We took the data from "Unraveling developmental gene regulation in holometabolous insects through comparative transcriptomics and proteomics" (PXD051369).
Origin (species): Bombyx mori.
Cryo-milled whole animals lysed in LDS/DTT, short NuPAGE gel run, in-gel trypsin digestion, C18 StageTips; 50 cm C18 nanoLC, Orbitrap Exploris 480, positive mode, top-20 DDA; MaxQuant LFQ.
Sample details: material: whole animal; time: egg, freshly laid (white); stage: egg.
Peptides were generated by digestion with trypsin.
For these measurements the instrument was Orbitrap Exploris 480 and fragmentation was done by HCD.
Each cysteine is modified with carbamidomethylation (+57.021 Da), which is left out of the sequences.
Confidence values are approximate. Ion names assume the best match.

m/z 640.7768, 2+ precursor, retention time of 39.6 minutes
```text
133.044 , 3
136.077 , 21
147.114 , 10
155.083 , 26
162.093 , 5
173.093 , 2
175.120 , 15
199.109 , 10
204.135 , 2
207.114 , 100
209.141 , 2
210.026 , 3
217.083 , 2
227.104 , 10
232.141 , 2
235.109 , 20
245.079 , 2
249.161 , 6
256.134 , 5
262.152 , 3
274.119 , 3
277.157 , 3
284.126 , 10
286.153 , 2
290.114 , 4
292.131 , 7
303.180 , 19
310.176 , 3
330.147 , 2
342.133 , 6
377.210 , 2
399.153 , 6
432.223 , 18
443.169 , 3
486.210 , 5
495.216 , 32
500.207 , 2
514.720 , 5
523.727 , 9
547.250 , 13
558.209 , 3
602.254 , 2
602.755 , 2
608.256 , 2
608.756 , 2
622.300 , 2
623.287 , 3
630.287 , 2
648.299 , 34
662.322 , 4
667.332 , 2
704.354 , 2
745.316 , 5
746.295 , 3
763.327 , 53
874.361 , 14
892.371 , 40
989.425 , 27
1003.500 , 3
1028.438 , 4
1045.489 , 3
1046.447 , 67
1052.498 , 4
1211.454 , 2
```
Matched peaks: y1 = 175.120, y2 = 303.180, y3 = 432.223, y4 = 547.250, y5 = 648.299, y6 = 763.327, y7 = 892.371, y8 = 989.425, y8++ = 495.216, y9 = 1046.447, y9++ = 523.727, b2 = 235.109, b3 = 292.131, y2-NH3 = 286.153, y5-H2O = 630.287, y6-H2O = 745.316, y6-NH3 = 746.295, y7-H2O = 874.361, y8-H2O++ = 486.210, y9-H2O = 1028.438, y9-H2O++ = 514.720, b3-H2O = 274.119, a2 = 207.114, GP internal = 155.083, PE-CO internal = 199.109, DT internal = 217.083, PE internal = 227.104, ED internal = 245.079, GPE internal = 284.126, PED internal = 342.133, GPED internal = 399.153, PEDTD internal = 558.209
Ranked matches:
* SFGPEDTDEQR [0.99]
Modified residues: none | Elemental formula: C52H77N15O23 | Calculated mass: 1279.5317 Da | Mass error: +5.8 ppm | Matched intensity: 83% | Bond coverage: 9 of 10 | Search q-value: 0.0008 | Species: Bombyx mori | Neutral mass: 1279.539 Da